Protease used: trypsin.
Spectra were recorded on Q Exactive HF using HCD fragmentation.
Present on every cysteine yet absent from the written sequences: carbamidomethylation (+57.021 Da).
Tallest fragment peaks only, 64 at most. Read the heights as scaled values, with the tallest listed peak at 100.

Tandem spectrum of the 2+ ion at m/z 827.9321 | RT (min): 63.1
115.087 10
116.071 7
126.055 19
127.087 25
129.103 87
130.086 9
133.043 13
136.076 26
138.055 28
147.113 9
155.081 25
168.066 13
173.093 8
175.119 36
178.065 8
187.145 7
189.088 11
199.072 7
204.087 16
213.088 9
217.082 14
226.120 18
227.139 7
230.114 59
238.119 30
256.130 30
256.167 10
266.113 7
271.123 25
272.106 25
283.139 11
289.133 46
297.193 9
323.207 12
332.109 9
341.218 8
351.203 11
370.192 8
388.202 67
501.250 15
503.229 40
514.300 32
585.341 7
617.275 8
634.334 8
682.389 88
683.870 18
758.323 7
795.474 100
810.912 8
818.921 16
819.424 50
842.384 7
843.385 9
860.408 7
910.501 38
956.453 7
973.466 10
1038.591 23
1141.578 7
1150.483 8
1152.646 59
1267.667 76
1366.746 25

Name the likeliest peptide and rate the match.
CKVN(deam)NKDLPAPIER (almost certain)

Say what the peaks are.
* 133.043 = a1
* 175.119 = y1
* 271.123 = b2-H2O
* 272.106 = b2-NH3
* 289.133 = b2
* 370.192 = b3-H2O
* 388.202 = b3
* 503.229 = b4
* 514.300 = y4
* 585.341 = y5
* 617.275 = b5
* 634.334 = y11 2+
* 682.389 = y6
* 683.870 = y12 2+
* 795.474 = y7
* 818.921 = precursor-H2O 2+
* 819.424 = precursor-NH3 2+
* 842.384 = b7-H2O
* 860.408 = b7
* 910.501 = y8
* 956.453 = b8-NH3
* 973.466 = b8
* 1038.591 = y9
* 1141.578 = b10
* 1152.646 = y10
* 1267.667 = y11
* 1366.746 = y12

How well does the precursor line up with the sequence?
The error is -0.7 ppm, given a calculated m/z of 827.9327.

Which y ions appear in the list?
y1, y4, y5, y6, y7, y8, y9, y10, y11 and y12.